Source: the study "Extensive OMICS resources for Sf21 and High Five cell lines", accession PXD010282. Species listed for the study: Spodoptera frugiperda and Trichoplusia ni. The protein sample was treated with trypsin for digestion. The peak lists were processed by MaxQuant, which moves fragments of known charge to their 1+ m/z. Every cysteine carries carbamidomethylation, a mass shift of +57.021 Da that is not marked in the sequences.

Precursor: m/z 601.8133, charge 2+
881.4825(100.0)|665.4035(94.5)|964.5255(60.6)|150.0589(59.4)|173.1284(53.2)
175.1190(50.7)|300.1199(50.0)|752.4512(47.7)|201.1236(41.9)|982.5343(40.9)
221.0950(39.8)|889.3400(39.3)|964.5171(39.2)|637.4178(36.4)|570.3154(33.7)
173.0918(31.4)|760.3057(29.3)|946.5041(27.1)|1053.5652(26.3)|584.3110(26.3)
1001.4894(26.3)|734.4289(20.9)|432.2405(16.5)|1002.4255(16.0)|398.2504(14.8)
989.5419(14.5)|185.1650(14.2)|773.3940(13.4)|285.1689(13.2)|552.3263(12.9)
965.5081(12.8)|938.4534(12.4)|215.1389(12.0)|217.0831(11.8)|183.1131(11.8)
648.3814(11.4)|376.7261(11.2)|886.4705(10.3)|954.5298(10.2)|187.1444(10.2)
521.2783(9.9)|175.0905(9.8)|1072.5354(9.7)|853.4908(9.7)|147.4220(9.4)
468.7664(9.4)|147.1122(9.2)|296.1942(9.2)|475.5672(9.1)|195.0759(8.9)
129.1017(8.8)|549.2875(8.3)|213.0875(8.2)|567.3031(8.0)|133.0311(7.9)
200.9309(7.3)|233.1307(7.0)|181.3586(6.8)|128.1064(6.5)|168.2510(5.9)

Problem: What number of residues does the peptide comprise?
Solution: A total of 11 residues.

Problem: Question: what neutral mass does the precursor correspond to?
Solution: Take the m/z, subtract 1.00728, multiply what remains by 2, and you get 1201.612 Da.

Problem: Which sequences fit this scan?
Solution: QRLPGISETAM, 99%

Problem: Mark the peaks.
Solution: y1 +M 150.0589, y2 +A 221.0950, b2 +QR 285.1689, b3 +L 398.2504, b5 +PG 552.3263, b6 +I 665.4035, b7 +S 752.4512, b7^2+ 376.7261, b8 +E 881.4825, b9 +T 982.5343, b10 +A 1053.5652, b6-17 648.3814, b7-18 734.4289, b8-18^2+ 432.2405, b9-18 964.5171, b9-17 965.5081, a6 637.4178, a8 853.4908, int. TA 173.0918, int. IS-28 173.1284, int. IS-18 183.1131, int. IS 201.1236, int. SE 217.0831